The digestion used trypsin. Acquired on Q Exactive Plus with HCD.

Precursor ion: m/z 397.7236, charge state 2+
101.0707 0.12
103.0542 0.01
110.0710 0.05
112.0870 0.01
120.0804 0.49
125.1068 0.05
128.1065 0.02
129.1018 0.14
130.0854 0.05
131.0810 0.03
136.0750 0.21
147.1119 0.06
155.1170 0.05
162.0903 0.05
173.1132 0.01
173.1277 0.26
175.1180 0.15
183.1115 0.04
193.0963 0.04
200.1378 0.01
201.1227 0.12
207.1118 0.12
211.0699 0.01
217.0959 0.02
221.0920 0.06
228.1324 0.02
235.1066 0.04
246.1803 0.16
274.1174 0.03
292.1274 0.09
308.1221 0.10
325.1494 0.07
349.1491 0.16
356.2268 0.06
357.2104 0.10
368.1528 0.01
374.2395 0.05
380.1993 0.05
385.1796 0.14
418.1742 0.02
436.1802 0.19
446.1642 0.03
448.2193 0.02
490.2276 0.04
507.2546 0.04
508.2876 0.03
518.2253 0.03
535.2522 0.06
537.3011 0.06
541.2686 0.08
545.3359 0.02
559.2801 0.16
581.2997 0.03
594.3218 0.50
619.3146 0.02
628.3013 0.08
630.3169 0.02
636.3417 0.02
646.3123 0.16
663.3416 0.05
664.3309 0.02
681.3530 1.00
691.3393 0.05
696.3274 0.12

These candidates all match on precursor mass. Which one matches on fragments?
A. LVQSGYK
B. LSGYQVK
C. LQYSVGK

B. Matches (b and y ions) = 2 for A, 7 for B and 2 for C.

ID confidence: 99%
Identified fragments: 147.1119 y1 +K, 246.1803 y2 +V, 374.2395 y3 +Q, 537.3011 y4 +Y, 594.3218 y5 +G, 681.3530 y6 +S, 201.1227 b2 +LS, 129.1018 y1-H2O, 130.0854 y1-NH3, 356.2268 y3-H2O, 357.2104 y3-NH3, 663.3416 y6-H2O, 664.3309 y6-NH3, 183.1115 b2-H2O, 630.3169 b6-H2O, 173.1277 a2, 193.0963 internal GY-CO, 200.1378 internal QV-CO, 221.0920 internal GY, 228.1324 internal QV, 292.1274 internal YQ, 308.1221 internal SGY, 349.1491 internal GYQ, 436.1802 internal SGYQ, 448.2193 internal GYQV, 101.0707 Imm-Q, 136.0750 Imm-Y